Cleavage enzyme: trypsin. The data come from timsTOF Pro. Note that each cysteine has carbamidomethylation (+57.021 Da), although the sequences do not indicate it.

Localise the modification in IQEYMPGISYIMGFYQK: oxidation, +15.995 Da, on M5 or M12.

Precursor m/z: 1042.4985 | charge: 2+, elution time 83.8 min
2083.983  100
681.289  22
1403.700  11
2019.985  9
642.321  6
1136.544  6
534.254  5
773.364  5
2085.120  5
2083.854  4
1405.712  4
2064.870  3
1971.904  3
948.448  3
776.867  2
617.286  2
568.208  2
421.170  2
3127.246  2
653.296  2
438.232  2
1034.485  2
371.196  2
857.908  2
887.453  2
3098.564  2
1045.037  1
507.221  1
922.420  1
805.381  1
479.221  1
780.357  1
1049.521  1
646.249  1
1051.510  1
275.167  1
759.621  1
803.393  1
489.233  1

The modification sits at M5, so the peptide is IQEYM(ox)PGISYIMGFYQK. The signal assigned to b5 at 681.289, y9 at 1136.544 and y12 at 1403.700 is compatible with M5 and not with M12.

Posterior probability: 99%
Fragment assignments: 2083.983 precursor | 681.289 b5 | 1403.700 y12 | 642.321 y5 | 1136.544 y9 | 534.254 b4 | 773.364 y6 | 948.448 b8 | 568.208 int QEYM(ox) | 421.170 int QEY | 653.296 a5 | 438.232 y3 | 371.196 b3 | 1049.521 y8 | 275.167 y2